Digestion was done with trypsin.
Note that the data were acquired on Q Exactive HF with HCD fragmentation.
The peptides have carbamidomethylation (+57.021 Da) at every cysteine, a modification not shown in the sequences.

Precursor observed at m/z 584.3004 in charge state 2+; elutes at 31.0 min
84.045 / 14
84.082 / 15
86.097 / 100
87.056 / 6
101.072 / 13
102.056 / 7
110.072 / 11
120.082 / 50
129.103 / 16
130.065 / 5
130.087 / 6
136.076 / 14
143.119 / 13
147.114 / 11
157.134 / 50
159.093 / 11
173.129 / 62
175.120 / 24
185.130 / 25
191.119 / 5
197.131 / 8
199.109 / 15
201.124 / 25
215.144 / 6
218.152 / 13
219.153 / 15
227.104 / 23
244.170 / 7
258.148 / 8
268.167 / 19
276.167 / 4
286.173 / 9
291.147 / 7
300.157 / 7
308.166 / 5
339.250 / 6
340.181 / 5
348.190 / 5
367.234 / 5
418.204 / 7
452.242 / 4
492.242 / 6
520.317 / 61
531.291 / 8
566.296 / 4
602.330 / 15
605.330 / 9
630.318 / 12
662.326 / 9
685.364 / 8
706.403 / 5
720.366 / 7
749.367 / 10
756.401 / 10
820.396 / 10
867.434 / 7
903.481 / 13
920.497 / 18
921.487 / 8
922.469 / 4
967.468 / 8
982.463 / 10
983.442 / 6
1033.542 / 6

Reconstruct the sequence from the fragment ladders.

With m/z 584.3004 and charge 2+, the precursor has a neutral mass of 1166.586 Da.

y series read C-terminus first; origin at water plus a proton (19.018):
y1 175.120: +156.102 = R
y3 418.204: +243.084 = a mass that would fit D + Q, or E + N, or G + W
y4 531.291: +113.087 = L/I
y5 602.330: +71.039 = A
y6 749.367: +147.037 = M(+15.99)
y7 820.396: +71.029 = A
y8 967.468: +147.072 = F
MH+ - last y ion: 200.13 = a mass that would fit L/I + S, or T + V

b series read N-terminus first; origin at a proton (1.007):
b2 201.124: +200.117 = a mass that would fit L/I + S, or T + V
b3 348.190: +147.066 = F

Result: <200.117>FAM[Oxidation]AL<243.084>R, incomplete where a mass is shown. Any L could be I.

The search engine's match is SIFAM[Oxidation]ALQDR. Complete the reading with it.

- SI: calculated 200.116, observed 200.117
- QD: calculated 243.086, observed 243.084
The whole peptide comes to 1166.575 Da, against 1166.586 measured.

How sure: 99%
Fragment ions: immonium Q-NH3 (84.045), immonium L/I (86.097), immonium Q (101.072), immonium F (120.082), a2 (173.129), y1 (175.120), b2 (201.124), b3 (348.190), y3 (418.204), y4 (531.291), y5 (602.330), y6-CH4SO (685.364), y6 (749.367), y7-CH4SO (756.401), y7 (820.396), y8 (967.468)